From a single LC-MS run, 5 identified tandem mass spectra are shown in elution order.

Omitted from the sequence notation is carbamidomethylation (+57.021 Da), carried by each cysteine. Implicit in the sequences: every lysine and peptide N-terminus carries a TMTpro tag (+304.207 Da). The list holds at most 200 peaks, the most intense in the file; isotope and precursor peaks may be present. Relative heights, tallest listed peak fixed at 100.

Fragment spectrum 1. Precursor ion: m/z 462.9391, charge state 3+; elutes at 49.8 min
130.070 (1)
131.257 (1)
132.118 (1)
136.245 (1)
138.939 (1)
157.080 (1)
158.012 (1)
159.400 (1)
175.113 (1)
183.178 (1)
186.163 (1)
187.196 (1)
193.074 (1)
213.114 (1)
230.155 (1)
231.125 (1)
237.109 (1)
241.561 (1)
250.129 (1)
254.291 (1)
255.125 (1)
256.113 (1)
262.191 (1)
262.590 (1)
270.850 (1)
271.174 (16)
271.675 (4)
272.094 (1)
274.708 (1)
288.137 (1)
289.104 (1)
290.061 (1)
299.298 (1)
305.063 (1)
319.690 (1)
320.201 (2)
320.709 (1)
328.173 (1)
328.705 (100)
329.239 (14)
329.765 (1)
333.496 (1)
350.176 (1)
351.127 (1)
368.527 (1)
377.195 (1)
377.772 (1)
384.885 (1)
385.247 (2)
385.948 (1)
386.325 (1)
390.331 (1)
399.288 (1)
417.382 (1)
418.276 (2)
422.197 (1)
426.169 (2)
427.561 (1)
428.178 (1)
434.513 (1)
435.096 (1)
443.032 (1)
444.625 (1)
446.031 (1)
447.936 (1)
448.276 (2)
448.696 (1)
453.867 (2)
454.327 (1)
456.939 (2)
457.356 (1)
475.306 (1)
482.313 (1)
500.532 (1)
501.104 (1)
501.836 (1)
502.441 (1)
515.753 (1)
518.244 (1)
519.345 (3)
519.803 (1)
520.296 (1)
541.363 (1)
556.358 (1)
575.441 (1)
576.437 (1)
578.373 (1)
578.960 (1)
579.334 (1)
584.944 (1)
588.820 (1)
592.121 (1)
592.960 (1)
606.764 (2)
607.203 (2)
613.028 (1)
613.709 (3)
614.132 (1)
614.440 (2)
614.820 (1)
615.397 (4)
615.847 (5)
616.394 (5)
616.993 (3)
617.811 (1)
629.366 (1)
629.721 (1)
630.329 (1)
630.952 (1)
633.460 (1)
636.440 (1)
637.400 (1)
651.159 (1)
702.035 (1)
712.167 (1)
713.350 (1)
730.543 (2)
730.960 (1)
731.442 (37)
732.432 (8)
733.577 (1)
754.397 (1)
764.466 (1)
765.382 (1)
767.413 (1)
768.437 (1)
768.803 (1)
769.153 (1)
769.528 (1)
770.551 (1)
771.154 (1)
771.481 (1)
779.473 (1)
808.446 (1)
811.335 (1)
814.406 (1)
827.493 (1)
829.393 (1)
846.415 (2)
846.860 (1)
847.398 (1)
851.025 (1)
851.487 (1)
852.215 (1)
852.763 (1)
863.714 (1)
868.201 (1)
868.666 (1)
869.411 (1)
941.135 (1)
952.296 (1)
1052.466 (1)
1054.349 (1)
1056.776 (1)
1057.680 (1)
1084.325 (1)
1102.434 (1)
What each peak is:
175.11,y1+ +R
385.25,y3+ +PL
541.36,y4+ +R
271.17,y4++
328.71,y5++ +D
519.35,b2+ +IT
616.39,b3+ +P
731.44,b4+ +D
846.42,b5+ +D
319.69,y5-H2O++
754.40,y6-NH3+
377.20,y6-H2O++
456.94,prec-H2O+++
271.68,y4++ isotope
Proposed peptide: ITPDDRPLR (confidence 99%)
Molecular formula: C54[13C]7H104N16[15N]2O18
Theoretical neutral mass: 1385.7952 Da
Cleavages seen: 6 of 8
Protein match: Enhanced intracellular survival protein (KY5_3702, A0A291QA97)

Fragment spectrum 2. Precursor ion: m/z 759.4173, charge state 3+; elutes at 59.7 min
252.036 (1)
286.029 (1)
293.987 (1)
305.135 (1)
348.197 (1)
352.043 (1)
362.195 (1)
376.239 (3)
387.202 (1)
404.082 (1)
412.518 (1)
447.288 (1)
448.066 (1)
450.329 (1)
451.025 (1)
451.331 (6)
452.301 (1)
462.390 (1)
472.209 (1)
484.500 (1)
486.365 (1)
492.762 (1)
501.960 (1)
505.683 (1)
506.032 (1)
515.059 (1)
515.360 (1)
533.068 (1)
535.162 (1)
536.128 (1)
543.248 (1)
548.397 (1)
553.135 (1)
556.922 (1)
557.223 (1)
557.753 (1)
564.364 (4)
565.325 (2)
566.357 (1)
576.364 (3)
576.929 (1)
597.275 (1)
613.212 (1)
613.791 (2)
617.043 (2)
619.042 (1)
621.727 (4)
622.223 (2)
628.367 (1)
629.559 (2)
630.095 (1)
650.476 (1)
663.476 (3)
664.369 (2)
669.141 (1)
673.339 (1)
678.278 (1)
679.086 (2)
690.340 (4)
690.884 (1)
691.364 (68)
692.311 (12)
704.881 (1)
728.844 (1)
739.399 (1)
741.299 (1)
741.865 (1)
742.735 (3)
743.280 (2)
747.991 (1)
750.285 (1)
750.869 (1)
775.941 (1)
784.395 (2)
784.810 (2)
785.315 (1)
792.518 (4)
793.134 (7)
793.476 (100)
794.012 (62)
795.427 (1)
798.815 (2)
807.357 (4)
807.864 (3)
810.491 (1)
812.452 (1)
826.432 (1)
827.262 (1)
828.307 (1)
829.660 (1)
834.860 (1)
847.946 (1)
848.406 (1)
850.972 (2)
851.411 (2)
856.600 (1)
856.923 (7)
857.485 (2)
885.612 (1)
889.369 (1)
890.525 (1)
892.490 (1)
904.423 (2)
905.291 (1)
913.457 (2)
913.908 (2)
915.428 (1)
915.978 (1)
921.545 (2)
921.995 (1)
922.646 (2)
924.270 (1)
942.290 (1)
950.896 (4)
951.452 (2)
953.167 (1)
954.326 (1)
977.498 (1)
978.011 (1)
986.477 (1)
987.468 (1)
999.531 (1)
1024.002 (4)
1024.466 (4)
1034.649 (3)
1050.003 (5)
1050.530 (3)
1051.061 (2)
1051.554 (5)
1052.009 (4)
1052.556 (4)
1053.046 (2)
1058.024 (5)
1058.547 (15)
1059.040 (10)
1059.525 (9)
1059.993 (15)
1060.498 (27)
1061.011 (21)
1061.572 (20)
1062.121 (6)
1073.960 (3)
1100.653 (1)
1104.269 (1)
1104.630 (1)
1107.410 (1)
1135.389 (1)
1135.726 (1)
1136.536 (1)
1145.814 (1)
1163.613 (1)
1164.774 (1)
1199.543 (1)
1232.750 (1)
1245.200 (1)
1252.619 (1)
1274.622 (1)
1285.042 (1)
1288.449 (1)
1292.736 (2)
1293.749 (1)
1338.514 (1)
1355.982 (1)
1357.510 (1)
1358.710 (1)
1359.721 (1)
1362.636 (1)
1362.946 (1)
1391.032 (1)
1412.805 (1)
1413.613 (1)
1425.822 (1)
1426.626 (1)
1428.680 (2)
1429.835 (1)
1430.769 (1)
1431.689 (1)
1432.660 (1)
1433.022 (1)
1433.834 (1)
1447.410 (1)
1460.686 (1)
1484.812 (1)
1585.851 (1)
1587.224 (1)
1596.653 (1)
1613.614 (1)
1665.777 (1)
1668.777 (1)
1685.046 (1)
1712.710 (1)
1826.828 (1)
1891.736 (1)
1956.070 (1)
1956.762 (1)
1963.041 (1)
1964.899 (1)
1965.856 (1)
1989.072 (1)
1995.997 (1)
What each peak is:
451.33,y1+ +K
663.48,y3+ +VL
792.52,y4+ +E
921.55,y5+ +E
1034.65,y6+ +I
1292.74,y8+ +EE
1585.85,y10+ +HR
793.48,y10++
850.97,y11++ +D
376.24,b1+ +A
447.29,b2+ +A
691.36,b4+ +ED
492.76,b6++ +HR
856.92,b12++
913.46,b13++ +L
1430.77,y9-H2O+
673.34,b4-H2O+
847.95,b12-H2O++
848.41,b12-NH3++
1293.75,y8+ isotope
Proposed peptide: AAEDHREEIEEVLK (confidence 99%)
Molecular formula: C86[13C]14H164N22[15N]4O33
Theoretical neutral mass: 2275.2305 Da
Cleavages seen: 11 of 13
Protein match: Cell division protein FtsZ (ftsZ, A0A291Q5K3)

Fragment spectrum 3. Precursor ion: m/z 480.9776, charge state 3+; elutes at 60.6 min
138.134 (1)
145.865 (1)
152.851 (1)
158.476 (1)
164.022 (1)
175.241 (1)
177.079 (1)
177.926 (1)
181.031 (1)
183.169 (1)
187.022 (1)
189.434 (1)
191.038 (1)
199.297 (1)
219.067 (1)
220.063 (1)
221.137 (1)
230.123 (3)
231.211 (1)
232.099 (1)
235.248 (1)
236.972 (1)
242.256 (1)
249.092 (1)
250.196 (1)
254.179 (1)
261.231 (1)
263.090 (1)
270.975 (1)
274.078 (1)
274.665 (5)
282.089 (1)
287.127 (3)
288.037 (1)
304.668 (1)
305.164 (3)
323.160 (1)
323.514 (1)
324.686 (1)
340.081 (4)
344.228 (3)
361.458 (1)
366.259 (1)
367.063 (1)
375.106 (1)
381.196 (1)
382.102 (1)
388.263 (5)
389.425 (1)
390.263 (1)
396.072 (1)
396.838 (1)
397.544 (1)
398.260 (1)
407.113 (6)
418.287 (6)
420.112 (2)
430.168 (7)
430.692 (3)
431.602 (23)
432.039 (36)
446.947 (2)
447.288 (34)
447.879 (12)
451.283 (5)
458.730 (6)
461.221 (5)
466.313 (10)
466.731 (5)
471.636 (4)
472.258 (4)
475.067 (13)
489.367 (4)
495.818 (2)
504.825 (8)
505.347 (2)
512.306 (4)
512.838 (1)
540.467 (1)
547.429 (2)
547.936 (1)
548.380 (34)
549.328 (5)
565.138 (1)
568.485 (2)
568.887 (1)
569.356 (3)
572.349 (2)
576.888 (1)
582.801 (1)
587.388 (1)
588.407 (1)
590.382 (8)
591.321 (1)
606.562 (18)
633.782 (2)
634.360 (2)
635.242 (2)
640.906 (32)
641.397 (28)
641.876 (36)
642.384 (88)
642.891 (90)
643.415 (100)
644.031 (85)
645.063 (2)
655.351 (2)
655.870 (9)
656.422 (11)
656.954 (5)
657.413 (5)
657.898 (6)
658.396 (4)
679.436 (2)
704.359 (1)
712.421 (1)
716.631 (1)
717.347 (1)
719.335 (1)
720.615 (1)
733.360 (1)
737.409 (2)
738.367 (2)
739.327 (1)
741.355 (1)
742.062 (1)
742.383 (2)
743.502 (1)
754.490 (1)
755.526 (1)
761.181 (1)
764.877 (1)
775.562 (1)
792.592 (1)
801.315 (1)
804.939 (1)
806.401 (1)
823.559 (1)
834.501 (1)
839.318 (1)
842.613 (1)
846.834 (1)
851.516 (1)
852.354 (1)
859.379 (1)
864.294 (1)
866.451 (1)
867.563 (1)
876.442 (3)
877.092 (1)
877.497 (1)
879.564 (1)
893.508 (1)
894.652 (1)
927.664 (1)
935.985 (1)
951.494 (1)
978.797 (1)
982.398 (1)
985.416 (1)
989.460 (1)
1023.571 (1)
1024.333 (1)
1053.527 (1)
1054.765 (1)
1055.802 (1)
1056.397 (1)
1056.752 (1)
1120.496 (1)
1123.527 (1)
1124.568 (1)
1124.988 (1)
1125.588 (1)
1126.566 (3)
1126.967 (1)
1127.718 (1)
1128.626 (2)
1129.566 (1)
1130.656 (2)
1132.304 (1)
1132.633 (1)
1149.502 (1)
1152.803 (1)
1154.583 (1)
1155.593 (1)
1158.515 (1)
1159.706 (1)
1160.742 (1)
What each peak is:
548.38,y2+ +PK
851.52,y4+ +FR
512.31,y6++ +AT
418.29,b1+ +L
590.38,b3+ +AT
447.29,b5++ +FR
495.82,b6++ +P
344.23,y3-NH3++
834.50,y4-NH3+
572.35,b3-H2O+
Proposed peptide: LATFRPK (confidence 90%)
Molecular formula: C55[13C]14H115N13[15N]4O15
Theoretical neutral mass: 1439.9110 Da
Cleavages seen: 4 of 6
Protein match: Peptidase, M13 family (PepO) (KY5_7856, A0A291QN07)

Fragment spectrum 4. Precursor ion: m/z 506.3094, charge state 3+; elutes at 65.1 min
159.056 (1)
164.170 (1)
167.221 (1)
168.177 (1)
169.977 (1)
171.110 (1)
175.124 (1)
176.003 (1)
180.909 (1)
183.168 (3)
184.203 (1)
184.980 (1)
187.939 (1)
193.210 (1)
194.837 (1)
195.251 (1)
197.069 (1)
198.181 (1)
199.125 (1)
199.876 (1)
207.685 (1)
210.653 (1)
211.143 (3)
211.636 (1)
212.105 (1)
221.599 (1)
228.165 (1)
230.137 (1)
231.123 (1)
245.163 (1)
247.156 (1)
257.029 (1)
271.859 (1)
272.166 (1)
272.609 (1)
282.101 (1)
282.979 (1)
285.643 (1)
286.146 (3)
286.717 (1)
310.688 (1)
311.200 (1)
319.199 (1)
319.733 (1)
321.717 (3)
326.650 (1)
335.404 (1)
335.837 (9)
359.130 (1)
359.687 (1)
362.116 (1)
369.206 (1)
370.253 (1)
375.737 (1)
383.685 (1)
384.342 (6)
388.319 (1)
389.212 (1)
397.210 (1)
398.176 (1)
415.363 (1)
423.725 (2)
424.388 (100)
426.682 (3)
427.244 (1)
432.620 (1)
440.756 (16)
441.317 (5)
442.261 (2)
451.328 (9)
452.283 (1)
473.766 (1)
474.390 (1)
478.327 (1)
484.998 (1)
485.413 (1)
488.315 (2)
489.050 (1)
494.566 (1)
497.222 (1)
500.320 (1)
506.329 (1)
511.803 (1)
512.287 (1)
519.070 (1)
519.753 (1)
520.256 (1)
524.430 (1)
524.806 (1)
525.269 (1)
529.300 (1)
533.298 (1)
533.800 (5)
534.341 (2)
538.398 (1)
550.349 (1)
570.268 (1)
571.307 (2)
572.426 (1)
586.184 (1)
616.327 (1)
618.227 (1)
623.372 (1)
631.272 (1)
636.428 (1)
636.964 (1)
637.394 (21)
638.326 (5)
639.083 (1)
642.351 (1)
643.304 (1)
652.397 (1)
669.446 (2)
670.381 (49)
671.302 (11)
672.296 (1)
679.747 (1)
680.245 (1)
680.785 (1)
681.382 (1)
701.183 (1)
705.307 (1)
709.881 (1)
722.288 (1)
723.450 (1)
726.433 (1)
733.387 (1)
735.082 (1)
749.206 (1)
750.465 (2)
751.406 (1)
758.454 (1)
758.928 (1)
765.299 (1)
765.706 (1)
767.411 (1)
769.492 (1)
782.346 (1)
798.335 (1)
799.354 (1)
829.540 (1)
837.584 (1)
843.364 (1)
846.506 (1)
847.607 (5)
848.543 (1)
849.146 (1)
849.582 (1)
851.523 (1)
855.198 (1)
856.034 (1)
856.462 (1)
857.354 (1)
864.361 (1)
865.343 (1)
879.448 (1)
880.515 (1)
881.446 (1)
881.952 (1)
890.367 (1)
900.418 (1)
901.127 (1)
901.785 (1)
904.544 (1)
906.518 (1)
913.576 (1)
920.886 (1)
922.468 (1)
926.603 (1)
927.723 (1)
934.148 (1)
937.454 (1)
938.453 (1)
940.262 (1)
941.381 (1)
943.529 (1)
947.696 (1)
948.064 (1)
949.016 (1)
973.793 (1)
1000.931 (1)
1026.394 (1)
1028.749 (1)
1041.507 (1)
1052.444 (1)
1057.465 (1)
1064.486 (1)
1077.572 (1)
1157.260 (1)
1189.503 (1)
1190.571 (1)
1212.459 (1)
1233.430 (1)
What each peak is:
451.33,y1+ +K
637.39,y2+ +W
319.20,y2++
750.47,y3+ +I
375.74,y3++
442.26,b1+ +H
571.31,b2+ +E
670.38,b3+ +V
767.41,b4+ +P
880.52,b5+ +I
440.76,b5++
533.80,b6++ +W
310.69,y2-NH3++
529.30,y6-H2O++
524.81,b6-H2O++
Proposed peptide: HEVPIWK (confidence 99%)
Molecular formula: C60[13C]14H115N13[15N]4O16
Theoretical neutral mass: 1515.9059 Da
Cleavages seen: 6 of 6

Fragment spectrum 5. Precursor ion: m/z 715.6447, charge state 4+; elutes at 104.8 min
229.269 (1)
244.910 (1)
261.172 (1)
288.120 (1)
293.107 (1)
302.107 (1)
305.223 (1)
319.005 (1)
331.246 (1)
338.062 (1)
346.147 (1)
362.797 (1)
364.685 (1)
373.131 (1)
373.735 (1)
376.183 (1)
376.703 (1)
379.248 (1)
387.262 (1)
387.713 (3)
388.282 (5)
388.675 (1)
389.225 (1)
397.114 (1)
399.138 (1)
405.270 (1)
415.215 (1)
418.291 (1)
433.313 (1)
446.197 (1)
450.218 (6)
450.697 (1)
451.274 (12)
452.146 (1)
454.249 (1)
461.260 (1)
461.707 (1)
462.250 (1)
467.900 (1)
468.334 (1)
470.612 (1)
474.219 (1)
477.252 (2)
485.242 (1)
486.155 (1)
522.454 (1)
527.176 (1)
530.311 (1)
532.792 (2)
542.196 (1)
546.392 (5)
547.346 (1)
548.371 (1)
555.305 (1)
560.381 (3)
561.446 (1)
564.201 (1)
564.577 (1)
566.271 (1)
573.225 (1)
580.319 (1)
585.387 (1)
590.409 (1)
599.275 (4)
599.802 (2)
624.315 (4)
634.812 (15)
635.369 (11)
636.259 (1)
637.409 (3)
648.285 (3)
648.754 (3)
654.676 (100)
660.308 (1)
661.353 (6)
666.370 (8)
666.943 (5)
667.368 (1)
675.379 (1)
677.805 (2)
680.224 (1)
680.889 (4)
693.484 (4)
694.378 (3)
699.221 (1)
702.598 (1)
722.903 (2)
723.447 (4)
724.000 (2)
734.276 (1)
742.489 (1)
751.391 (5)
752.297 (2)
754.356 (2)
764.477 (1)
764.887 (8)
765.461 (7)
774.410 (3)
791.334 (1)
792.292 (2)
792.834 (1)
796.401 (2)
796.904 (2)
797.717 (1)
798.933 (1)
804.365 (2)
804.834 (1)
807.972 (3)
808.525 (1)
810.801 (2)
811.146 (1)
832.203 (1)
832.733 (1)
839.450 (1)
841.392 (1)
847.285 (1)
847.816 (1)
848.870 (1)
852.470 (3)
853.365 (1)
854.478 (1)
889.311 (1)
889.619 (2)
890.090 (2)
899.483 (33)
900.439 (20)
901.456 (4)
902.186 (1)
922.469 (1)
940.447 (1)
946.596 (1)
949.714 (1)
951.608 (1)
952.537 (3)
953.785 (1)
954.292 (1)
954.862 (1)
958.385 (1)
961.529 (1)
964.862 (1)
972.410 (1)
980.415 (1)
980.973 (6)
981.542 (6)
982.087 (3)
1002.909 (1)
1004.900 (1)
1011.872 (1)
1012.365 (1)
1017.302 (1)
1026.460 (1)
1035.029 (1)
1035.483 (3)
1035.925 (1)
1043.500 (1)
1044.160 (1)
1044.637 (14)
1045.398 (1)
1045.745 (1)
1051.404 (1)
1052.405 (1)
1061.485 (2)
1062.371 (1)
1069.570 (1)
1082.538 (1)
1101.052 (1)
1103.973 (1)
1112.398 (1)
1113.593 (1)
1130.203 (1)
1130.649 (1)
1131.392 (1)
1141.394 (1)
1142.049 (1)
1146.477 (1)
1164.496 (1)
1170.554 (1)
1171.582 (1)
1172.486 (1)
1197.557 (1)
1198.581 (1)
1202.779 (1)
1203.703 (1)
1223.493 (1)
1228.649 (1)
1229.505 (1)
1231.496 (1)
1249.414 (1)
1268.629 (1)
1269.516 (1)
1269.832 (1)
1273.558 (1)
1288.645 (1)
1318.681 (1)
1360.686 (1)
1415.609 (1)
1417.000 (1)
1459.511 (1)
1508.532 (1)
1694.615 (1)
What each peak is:
485.24,y3+ +FYR
899.48,y7+
666.37,y8++ +K
560.38,b3+ +GVV
723.45,b4+ +Y
852.47,b5+ +E
1082.54,b7+ +TE
1197.56,b8+ +D
1268.63,b9+ +A
580.32,y4-H2O+
1142.05,y16-NH3++
433.31,a2+
Proposed peptide: GVVYETEDAFLKPFGLFYR (confidence 90%)
Molecular formula: C125[13C]14H205N25[15N]4O35
Theoretical neutral mass: 2858.5504 Da
Cleavages seen: 9 of 18
Protein match: Secreted protein (KY5_6254c, A0A291QI61)

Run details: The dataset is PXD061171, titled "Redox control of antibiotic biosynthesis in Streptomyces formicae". Sample species: Streptomyces formicae. Conditions of this sample: material: whole-cell biomass; medium: SFM agar; time: 5 days growth. The peptides come from proteins digested with trypsin. Spectra were acquired by CID fragmentation; the instrument was Orbitrap Eclipse.